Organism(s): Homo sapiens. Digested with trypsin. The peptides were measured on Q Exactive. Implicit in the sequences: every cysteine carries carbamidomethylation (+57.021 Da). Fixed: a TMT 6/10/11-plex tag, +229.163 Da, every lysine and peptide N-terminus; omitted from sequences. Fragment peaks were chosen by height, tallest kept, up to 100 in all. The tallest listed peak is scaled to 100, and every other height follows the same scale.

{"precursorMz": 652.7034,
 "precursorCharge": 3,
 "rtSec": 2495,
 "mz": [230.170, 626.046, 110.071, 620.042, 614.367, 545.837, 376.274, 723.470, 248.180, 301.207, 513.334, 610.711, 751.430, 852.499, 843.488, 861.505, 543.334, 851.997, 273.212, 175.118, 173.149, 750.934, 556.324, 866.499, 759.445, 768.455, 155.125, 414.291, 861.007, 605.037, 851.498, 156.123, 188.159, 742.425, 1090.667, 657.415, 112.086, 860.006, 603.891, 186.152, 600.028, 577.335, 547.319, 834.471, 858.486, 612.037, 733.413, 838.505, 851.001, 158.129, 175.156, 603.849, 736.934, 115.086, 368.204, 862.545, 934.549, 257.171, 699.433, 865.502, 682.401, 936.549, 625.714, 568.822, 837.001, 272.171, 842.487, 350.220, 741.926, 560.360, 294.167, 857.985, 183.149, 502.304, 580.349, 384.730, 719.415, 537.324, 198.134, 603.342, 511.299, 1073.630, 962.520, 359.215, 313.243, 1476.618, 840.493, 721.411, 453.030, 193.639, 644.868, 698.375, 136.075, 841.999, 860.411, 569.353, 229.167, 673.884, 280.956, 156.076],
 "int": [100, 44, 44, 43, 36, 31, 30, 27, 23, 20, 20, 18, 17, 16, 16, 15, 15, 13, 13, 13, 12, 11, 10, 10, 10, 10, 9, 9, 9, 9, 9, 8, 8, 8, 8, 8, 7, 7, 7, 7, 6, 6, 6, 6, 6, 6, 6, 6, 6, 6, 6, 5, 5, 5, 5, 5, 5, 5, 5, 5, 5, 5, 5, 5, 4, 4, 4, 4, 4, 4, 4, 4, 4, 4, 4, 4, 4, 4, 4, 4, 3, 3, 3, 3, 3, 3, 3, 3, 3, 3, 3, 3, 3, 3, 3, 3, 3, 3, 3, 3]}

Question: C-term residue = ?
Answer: K, that is, lysine.

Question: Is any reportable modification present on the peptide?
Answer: Yes. Modification(s): phosphorylation on S5.

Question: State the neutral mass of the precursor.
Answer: By the relation M = (m/z − 1.00728) × 3, M is 1955.088 Da.

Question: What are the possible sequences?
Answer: AIERS[Phospho]PGGRPIHK (prob. 99%)

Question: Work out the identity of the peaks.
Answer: 230.170 [whole tag], 110.071 [Imm-H], 620.042 [precursor-H3PO4+++], 545.837 [y8++], 376.274 [y1+], 723.470 [y4+], 301.207 [b1+], 513.334 [y2+], 543.334 [b3+], 273.212 [a1+], 768.455 [b5-H3PO4+], 414.291 [b2+], 1090.667 [y8+], 112.086 [Imm-R-NH3], 368.204 [int PGGR], 862.545 [y5-NH3+], 257.171 [y2++], 699.433 [b4+], 865.502 [b6-H3PO4+], 682.401 [b4-NH3+], 350.220 [b4++], 741.926 [b12-H3PO4++], 580.349 [y9-H3PO4++], 384.730 [b5-H3PO4++], 537.324 [y8-NH3++], 1073.630 [y8-NH3+], 698.375 [y10-H2O++]

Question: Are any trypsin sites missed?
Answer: After R4; 1 in total.

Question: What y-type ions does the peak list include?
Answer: y1, y2, y4 and y8.

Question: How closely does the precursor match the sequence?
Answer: The theoretical value, m/z 652.7030, yields a relative error of +0.6 ppm.